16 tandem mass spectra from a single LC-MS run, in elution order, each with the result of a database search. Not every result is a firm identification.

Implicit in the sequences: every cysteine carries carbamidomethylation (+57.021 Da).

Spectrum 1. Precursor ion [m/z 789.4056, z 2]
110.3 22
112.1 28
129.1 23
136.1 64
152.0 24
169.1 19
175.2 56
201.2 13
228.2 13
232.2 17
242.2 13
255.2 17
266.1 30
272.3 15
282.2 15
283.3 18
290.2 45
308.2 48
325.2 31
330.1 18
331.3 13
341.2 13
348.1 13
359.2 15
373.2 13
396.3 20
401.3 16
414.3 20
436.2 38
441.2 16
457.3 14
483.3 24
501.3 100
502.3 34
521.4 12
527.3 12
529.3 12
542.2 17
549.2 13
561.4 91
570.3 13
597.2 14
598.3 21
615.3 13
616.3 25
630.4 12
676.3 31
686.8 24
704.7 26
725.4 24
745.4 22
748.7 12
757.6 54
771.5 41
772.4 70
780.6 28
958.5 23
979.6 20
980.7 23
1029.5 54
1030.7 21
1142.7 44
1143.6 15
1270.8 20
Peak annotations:
y4: 501.3
y1: 175.2
y9: 1029.5
b3: 308.2
b3-18: 290.2
y10: 1142.7
b4: 436.2
y4 iso1: 502.3
parent-18^2: 780.6
y12^2: 704.7
y5: 616.3
y4-18: 483.3
y8: 958.5
y6: 745.4
y9 iso1: 1030.7
y5-18: 598.3
y11: 1270.8
y2-17: 255.2
y10 iso1: 1143.6
y2: 272.3
y3: 373.2
b5: 549.2
a5: 521.4
Proposed peptides:
1) GIHQLANVEN[Deamidated]QTPR | 90%
Explained intensity: 42% | Bonds covered: 11 of 13 | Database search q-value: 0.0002 | Measured neutral mass: 1576.797 Da

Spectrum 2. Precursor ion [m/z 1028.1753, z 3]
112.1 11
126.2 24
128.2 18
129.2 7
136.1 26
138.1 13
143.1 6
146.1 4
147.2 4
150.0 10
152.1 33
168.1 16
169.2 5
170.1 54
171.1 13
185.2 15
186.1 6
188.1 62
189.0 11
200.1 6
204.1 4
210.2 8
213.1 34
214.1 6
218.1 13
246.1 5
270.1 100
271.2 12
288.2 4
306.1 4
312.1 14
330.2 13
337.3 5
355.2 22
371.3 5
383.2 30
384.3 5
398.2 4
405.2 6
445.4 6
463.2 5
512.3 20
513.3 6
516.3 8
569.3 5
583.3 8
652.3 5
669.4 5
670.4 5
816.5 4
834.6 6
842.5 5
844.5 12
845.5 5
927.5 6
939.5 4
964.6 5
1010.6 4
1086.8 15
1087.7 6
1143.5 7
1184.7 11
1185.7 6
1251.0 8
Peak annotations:
b3: 270.1
b2: 213.1
b4: 383.2
imm Y: 136.1
a4: 355.2
b5: 512.3
y22^2: 1086.8
a2: 185.2
y8: 844.5
y12: 1184.7
b6: 583.3
y5: 516.3
y17^2: 834.6
b5 iso1: 513.3
y4: 445.4
y12 iso1: 1185.7
y2: 246.1
b7-18: 652.3
b4 iso1: 384.3
b7: 670.4
y8 iso1: 845.5
y1: 147.2
Proposed peptides:
1) [Delta:H(2)C(2)]-DAGIEASQIGYVNAHGTSTPAGDKAEAQAVK | 90%
Explained intensity: 43% | Bonds covered: 14 of 30 | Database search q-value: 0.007 | Measured neutral mass: 3081.504 Da

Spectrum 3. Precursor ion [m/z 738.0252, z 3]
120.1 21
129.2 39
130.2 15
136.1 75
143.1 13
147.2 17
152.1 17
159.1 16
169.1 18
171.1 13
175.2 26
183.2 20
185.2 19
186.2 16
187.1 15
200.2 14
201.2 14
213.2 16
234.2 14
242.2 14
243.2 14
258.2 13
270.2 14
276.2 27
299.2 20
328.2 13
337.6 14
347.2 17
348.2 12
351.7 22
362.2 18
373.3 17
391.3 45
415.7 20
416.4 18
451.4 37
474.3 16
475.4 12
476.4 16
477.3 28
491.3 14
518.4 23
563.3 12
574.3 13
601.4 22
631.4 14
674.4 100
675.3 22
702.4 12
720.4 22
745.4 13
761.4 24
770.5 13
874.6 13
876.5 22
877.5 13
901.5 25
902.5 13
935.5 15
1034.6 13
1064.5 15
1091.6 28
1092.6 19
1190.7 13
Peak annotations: none
Proposed peptides: no reliable match
Measured neutral mass: 2211.054 Da

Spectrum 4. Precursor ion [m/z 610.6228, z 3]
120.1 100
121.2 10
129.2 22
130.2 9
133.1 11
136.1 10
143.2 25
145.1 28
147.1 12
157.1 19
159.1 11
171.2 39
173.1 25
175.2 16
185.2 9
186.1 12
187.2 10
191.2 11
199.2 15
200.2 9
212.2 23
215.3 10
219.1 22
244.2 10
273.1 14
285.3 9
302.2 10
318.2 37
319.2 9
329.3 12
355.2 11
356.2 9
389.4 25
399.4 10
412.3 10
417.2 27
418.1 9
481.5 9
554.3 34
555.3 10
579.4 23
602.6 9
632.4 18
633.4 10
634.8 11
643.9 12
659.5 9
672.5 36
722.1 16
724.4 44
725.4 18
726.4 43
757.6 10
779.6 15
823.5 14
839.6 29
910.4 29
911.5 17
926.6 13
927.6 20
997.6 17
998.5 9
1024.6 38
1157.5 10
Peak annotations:
imm F: 120.1
a2: 145.1
y3: 389.4
b2: 173.1
y1-18: 129.2
y6: 632.4
y7: 779.6
y8: 926.6
y1: 147.1
b4-17: 355.2
b3: 244.2
b7: 659.5
Proposed peptides:
1) TAAQDGDMIFFGADNKK with an M+1 precursor | 85%
Explained intensity: 24% | Bonds covered: 8 of 16 | Measured neutral mass: 1828.847 Da (M+1 peak)

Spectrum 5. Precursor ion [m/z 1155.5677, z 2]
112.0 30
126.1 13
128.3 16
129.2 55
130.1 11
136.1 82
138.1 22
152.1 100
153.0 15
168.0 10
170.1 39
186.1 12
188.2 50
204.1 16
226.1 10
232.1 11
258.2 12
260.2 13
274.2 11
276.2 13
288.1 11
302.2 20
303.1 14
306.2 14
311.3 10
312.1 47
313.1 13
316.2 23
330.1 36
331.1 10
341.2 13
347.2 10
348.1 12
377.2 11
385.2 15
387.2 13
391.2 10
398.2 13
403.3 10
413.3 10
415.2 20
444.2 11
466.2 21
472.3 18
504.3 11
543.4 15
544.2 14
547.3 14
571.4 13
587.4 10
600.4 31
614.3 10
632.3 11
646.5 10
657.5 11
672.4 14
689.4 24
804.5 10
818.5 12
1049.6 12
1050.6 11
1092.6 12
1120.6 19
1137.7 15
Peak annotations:
y1-18: 129.2
b3-17: 330.1
y6: 689.4
y10: 1120.6
a5: 547.3
y6-17: 672.4
b2: 260.2
y2: 276.2
y9: 1049.6
y7: 818.5
y2-18: 258.2
y5: 632.3
y4: 504.3
a2: 232.1
b4-18: 444.2
a6: 646.5
y5-18: 614.3
y3: 391.2
b3: 347.2
Proposed peptides:
1) MKSDLVELCLAACEGKLDEK with an M+1 precursor | 99%
Explained intensity: 26% | Bonds covered: 10 of 19 | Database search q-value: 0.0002 | Measured neutral mass: 2309.121 Da (M+1 peak)

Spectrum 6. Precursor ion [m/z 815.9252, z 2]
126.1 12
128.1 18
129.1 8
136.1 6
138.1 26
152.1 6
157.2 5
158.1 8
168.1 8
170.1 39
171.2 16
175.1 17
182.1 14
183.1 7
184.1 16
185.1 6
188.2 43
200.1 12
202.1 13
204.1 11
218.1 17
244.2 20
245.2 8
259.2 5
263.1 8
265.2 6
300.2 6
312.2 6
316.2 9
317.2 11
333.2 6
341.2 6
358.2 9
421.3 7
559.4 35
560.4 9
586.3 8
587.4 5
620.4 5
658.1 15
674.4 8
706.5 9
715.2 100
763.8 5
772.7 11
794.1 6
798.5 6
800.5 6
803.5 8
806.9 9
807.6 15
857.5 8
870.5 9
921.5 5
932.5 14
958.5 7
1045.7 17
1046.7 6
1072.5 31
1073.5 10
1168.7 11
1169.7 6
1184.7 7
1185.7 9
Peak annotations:
y12^2: 715.2
y5: 559.4
b9: 1072.5
y1: 175.1
y9: 1045.7
b2-18: 184.1
y11^2: 658.1
y8: 932.5
b2: 202.1
b3: 317.2
b10-17: 1168.7
y13^2: 772.7
b9 iso1: 1073.5
parent-18^2: 806.9
b10: 1185.7
y5 iso1: 560.4
y12-18^2: 706.5
y3-17: 316.2
b5: 586.3
y6: 674.4
y1-17: 158.1
y7: 803.5
y10-17: 1184.7
b3-17: 300.2
a7: 800.5
y3: 333.2
y9 iso1: 1046.7
b10-17 iso1: 1169.7
y2-17: 259.2
y1-18: 157.2
Proposed peptides:
1) SNN[Deamidated]IRIEEDLLGTR | 95%
Explained intensity: 52% | Bonds covered: 11 of 13 | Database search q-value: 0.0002 | Measured neutral mass: 1629.836 Da

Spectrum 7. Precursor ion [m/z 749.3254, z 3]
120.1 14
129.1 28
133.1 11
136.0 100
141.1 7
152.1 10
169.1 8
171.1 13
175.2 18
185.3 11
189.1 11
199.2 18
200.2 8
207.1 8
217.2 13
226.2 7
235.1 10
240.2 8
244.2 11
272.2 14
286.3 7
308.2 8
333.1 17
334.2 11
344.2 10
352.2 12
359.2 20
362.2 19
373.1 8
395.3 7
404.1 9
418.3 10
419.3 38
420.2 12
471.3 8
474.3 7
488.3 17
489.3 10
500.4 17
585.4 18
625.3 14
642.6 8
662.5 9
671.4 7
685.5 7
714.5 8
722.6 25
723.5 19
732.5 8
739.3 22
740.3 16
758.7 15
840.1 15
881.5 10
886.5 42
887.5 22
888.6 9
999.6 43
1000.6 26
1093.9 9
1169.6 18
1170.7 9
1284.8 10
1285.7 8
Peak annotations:
imm Y: 136.0
y8: 999.6
y7: 886.5
b4-18: 419.3
y8 iso1: 1000.6
y7 iso1: 887.5
y6: 739.3
y3: 359.2
b3-18: 362.2
y10^2: 585.4
y1: 175.2
b2-18: 199.2
y10: 1169.6
y4: 488.3
y13^2: 758.7
y14^2: 840.1
imm F: 120.1
y2: 272.2
y5: 625.3
b2: 217.2
b4-18 iso1: 420.2
a3: 352.2
a2: 189.1
y11: 1284.8
y10 iso1: 1170.7
y11 iso1: 1285.7
y4-17: 471.3
Proposed peptides:
1) ESYGMYACN[Deamidated]GILFNHESPR | 98%
Explained intensity: 59% | Bonds covered: 13 of 18 | Measured neutral mass: 2244.954 Da

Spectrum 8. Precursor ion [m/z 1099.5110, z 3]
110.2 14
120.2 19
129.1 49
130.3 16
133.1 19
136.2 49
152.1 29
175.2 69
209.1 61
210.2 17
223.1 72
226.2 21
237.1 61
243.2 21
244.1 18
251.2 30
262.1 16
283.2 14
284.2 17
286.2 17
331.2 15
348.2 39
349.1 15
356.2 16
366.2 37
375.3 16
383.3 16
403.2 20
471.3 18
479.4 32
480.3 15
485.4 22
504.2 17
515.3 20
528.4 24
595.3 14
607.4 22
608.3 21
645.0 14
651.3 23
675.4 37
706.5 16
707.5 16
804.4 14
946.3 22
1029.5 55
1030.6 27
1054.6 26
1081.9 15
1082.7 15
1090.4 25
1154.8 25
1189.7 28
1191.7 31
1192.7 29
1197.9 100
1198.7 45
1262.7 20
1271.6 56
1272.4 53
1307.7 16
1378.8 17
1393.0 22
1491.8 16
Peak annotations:
y22^2: 1197.9
a2: 223.1
y1: 175.2
y23^2: 1271.6
y10: 1029.5
imm Y: 136.2
y6: 675.4
b2: 251.2
y11: 1189.7
y10 iso1: 1030.6
y5: 528.4
y17^2: 946.3
y10^2: 515.3
imm F: 120.2
y4: 471.3
y2-17: 286.2
y7: 804.4
Proposed peptides:
1) SYTCNQFSLSSERPMIGFCPGAEFGPAKR with an M+2 precursor | 85%
Explained intensity: 37% | Bonds covered: 11 of 28 | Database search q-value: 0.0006 | Measured neutral mass: 3295.511 Da (M+2 peak)

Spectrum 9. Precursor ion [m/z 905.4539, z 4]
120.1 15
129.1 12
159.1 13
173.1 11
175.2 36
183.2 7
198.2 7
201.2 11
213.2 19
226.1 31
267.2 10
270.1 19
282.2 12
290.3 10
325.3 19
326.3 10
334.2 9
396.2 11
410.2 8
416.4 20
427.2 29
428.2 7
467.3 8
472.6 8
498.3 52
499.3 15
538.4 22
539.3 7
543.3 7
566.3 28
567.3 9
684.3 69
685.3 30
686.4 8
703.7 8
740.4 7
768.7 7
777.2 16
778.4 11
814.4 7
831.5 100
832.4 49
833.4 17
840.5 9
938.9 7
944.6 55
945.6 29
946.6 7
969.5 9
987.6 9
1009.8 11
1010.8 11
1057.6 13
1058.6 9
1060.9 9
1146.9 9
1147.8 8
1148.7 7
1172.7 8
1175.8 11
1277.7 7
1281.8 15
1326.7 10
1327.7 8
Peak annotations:
y6: 831.5
y5: 684.3
y7: 944.6
y4: 498.3
y6 iso1: 832.4
y1: 175.2
y5 iso1: 685.3
y7 iso1: 945.6
y3: 427.2
b5: 566.3
a5: 538.4
y6^2: 416.4
b13^2: 777.2
imm F: 120.1
y4 iso1: 499.3
y8: 1057.6
imm W: 159.1
b3-18: 282.2
b2: 201.2
a2: 173.1
y11: 1326.7
y2: 290.3
b19^2: 1060.9
y8 iso1: 1058.6
b5 iso1: 567.3
b21^2: 1146.9
y11 iso1: 1327.7
b12^2: 703.7
y9: 1172.7
y3-17: 410.2
b2-18: 183.2
y3 iso1: 428.2
b16^2: 938.9
y6-17: 814.4
b11: 1277.7
Proposed peptides:
1) VTVEHPDKLEEKFPQVAATGDGPDIIFWAHDR with an M+1 precursor | 60%
2) VTVEHPDKLEEKFPQ[Deamidated]VAATGDGPDIIFWAHDR | 15%
Either deamidation, or the instrument picked a heavier isotope.
Measured neutral mass: 3617.786 Da (M+1 peak)

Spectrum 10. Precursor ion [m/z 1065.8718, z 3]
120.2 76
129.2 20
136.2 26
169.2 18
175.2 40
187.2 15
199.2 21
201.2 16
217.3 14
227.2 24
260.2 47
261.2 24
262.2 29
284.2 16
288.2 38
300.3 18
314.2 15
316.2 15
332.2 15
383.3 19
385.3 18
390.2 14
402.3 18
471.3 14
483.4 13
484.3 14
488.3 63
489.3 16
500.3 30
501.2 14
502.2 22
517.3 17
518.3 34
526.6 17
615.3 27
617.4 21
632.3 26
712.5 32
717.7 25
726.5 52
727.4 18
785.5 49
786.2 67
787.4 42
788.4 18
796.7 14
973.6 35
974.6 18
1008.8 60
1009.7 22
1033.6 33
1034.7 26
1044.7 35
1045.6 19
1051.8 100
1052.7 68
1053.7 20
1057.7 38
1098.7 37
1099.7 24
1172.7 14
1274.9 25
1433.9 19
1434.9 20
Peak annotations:
y9: 1051.8
imm F: 120.2
y9 iso1: 1052.7
a2: 260.2
y1: 175.2
b2: 288.2
y6: 712.5
b4-17: 500.3
b5-17: 615.3
b5: 632.3
imm Y: 136.2
y13^2: 717.7
y4: 502.2
y13 iso1: 1434.9
y13: 1433.9
b3: 402.3
b3-17: 385.3
b4: 517.3
y9^2: 526.6
y3^2: 187.2
y15^2: 796.7
y4-18: 484.3
b4-17 iso1: 501.2
Proposed peptides:
1) [Delta:H(2)C(2)]-NFNDDVGPYEQSLVGTPVADPNKPLEVVR | 85%
Explained intensity: 40% | Bonds covered: 11 of 28 | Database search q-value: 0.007 | Measured neutral mass: 3194.594 Da

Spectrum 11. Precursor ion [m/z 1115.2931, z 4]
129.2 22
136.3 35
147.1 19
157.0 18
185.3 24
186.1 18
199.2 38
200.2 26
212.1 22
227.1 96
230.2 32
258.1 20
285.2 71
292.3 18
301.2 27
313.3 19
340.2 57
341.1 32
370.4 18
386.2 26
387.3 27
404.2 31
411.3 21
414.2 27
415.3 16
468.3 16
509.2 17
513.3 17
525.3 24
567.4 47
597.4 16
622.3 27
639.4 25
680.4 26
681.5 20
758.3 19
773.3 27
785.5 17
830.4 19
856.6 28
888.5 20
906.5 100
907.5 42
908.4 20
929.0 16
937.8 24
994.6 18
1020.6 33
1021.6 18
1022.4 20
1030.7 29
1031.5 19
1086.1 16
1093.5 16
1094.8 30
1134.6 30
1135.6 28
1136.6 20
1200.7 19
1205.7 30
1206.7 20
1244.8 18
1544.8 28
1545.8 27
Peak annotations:
y7: 906.5
b3: 285.2
y4: 567.4
y7 iso1: 907.5
imm Y: 136.3
y8: 1020.6
y3: 404.2
y10: 1205.7
b19^2: 1094.8
y9: 1134.6
b18^2: 1030.7
b15^2: 856.6
y13: 1544.8
y3-17: 387.3
y13 iso1: 1545.8
y5: 680.4
y3-18: 386.2
a2 or y1-18: 129.2
y7-18: 888.5
y2-18: 258.1
y10 iso1: 1206.7
y1: 147.1
y8 iso1: 1021.6
b22^2: 1244.8
b2: 157.0
b5: 513.3
b10: 1093.5
y16^2 or b16-18^2: 929.0
Proposed peptides:
1) VGQIDGEAWHQFSQQYNAQTQALLAQPEIANNPELYQEK with an M+1 precursor | 75%
Measured neutral mass: 4457.143 Da (M+1 peak)

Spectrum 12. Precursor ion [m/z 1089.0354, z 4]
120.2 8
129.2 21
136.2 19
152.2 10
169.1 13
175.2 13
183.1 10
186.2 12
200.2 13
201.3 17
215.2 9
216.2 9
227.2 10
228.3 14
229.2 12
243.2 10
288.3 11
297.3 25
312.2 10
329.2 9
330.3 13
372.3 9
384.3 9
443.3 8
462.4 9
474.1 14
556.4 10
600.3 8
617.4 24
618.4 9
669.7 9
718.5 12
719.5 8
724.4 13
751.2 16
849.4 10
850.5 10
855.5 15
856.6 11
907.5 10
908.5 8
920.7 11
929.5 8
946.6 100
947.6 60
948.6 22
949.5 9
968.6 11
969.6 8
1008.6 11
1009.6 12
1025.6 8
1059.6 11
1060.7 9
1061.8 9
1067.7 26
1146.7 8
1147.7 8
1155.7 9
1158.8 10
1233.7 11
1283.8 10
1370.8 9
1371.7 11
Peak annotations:
y8: 946.6
y8 iso1: 947.6
y5: 617.4
b3^2: 129.2
imm Y: 136.2
b14^2: 751.2
b2: 200.2
y1: 175.2
y6: 718.5
y2: 288.3
b17^2: 920.7
y11: 1233.7
y9: 1059.6
b21^2: 1158.8
y7: 849.4
b6: 556.4
b2-17: 183.1
y5 iso1: 618.4
y9 iso1: 1060.7
b4 or y3-17: 372.3
y5-17: 600.3
imm F: 120.2
b9: 929.5
b5: 443.3
y10: 1146.7
Proposed peptides:
1) AKGDALEMLDREGNPIESQFNYTLEPAQSSLPMTPMTLR with an M+2 precursor | 85%
2) AKGDALEMLDREGN[Deamidated]PIESQFNYTLEPAQSSLPMTPMTLR with an M+1 precursor | 10%
Either deamidation, or the instrument picked a heavier isotope.
Explained intensity: 49% | Bonds covered: 17 of 38 | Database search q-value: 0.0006 | Measured neutral mass: 4352.112 Da (M+2 peak)

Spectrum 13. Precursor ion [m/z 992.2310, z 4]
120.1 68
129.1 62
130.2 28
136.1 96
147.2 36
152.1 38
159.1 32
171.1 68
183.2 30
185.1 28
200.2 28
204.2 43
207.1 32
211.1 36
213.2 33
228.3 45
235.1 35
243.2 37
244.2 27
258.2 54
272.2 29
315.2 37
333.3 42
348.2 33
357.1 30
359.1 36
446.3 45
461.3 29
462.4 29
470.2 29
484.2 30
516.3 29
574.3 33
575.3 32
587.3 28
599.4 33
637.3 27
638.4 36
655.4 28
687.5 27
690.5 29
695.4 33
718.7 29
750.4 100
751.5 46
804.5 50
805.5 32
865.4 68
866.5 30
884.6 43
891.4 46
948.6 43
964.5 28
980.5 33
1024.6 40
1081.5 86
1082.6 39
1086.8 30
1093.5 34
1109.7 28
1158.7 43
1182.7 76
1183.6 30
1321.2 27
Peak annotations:
imm Y: 136.1
y10: 1081.5
y11: 1182.7
imm F: 120.1
b2: 171.1
y1-18: 129.1
b3: 258.2
y7: 804.5
y4: 446.3
y2: 204.2
y3: 333.3
y9: 1024.6
y10 iso1: 1082.6
y1: 147.2
y7 iso1: 805.5
y11 iso1: 1183.6
y6: 690.5
b5-18: 516.3
b6-18: 587.3
Proposed peptides:
1) IGSFEAALLAYVDRDHAPLMQEINQTGGYNDEIEGK with an M+1 precursor | 15%
2) IGSFEAALLAYVDR[Deamidated]DHAPLMQEINQTGGYNDEIEGK | 15%
Either deamidation, or the instrument picked a heavier isotope.
Measured neutral mass: 3964.895 Da (M+1 peak)

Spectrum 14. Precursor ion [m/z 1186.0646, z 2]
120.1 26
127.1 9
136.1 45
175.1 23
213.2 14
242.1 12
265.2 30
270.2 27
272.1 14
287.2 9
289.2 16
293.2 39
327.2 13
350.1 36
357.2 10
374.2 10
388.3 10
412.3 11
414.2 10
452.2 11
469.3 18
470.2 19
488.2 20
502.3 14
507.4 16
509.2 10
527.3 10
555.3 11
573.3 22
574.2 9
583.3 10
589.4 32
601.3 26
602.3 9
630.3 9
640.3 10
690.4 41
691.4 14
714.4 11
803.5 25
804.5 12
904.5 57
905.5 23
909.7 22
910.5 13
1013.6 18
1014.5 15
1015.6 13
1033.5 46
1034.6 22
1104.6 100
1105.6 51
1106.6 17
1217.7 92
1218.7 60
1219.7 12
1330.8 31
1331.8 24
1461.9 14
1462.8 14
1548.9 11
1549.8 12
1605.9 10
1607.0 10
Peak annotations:
y10: 1104.6
y11: 1217.7
y11 iso1: 1218.7
y8: 904.5
y10 iso1: 1105.6
y9: 1033.5
y6: 690.4
b2: 293.2
b3: 350.1
y5: 589.4
y12: 1330.8
a2: 265.2
imm F: 120.1
y7: 803.5
y12 iso1: 1331.8
y1: 175.1
y8 iso1: 905.5
y9 iso1: 1034.6
y17^2: 909.7
a4: 469.3
y2: 289.2
y13 iso1: 1462.8
y4: 502.3
y6 iso1: 691.4
y13: 1461.9
y2-17: 272.1
y7 iso1: 804.5
y14 iso1: 1549.8
y14: 1548.9
y15 iso1: 1607.0
y3: 388.3
y15: 1605.9
Proposed peptides:
1) YEGFGPN[Deamidated]GSMIIAETLTSNVNR | 90%
Explained intensity: 67% | Bonds covered: 18 of 21 | Measured neutral mass: 2370.115 Da

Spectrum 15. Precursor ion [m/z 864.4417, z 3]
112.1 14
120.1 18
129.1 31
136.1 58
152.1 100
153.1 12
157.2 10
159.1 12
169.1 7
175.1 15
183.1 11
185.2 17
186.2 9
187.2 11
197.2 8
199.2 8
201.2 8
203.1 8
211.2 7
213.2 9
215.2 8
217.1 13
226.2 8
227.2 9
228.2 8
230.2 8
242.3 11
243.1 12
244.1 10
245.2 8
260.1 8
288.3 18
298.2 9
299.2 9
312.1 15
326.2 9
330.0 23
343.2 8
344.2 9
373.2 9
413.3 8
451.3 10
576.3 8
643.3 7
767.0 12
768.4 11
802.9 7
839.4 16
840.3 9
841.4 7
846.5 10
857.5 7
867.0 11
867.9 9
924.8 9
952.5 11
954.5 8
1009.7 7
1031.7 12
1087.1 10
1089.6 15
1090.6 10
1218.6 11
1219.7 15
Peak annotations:
imm Y: 136.1
a2: 129.1
y2: 288.3
y7: 839.4
y9: 1089.6
y1: 175.1
y17^2: 1031.7
imm W: 159.1
y12^2: 767.0
y10: 1218.6
y6: 768.4
y14^2: 867.0
y8: 952.5
y18-18^2: 1087.1
b2: 157.2
y9 iso1: 1090.6
y3: 451.3
y7 iso1: 840.3
y15^2: 924.8
a3: 260.1
y3^2: 226.2
b4^2: 201.2
Proposed peptides:
1) GVMLQ[Deamidated]TLDSLWKEHLAAMDYLR | 20%
2) GVMLQTLDSLWKEHLAAMDYLR with an M+1 precursor | 20%
Measured neutral mass: 2590.303 Da

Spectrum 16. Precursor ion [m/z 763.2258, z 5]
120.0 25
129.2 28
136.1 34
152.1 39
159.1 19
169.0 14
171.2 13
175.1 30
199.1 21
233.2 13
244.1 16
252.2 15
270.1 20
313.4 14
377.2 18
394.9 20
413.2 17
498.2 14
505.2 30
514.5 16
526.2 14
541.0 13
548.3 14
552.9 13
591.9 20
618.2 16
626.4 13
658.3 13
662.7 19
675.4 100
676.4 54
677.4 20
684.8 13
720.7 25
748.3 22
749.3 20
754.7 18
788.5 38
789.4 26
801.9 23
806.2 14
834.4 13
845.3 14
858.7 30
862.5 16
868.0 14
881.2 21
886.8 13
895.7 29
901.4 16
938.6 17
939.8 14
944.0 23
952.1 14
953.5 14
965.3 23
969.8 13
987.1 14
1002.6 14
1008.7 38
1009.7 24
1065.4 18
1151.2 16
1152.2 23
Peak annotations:
y6: 675.4
y6 iso1: 676.4
y7: 788.5
b18^2: 1008.7
y4: 505.2
y1: 175.1
b16^2: 895.7
imm F: 120.0
y7^2: 394.9
imm W: 159.1
b19^2 or b30^3: 1065.4
y3: 377.2
y26^3: 938.6
y8: 901.4
b2: 244.1
y5: 618.2
b21^2: 1151.2
b17^2: 952.1
b15^2: 845.3
y9: 1002.6
y6-17: 658.3
Proposed peptides:
1) WGASDVHFVRPVHTVTLLLGDKVIPATILGIQSDR with an M+1 precursor | 90%
Explained intensity: 41% | Bonds covered: 15 of 34 | Measured neutral mass: 3811.093 Da (M+1 peak)

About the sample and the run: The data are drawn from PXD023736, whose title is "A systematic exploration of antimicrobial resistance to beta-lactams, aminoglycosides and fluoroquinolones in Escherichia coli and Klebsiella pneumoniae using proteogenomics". Sample from Escherichia coli. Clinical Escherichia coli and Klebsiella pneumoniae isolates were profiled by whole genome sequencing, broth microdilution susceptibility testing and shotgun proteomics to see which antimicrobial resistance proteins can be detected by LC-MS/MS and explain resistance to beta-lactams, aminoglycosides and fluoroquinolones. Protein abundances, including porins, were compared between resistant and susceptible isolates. Overnight Mueller-Hinton II broth cultures pelleted; lysis in deoxycholate buffer with heat and sonication, reduction, alkylation, acetone precipitation, trypsin digestion; nano-LC C18 90-min gradient, Orbitrap Fusion Lumos DDA, HCD with ion trap MS/MS. Sample details: material: cell pellet; medium: Mueller-Hinton II broth; time: overnight culture. The protease used was trypsin. How were the spectra acquired? On Orbitrap Fusion Lumos, using HCD. Fragment tolerance: 0.5 m/z.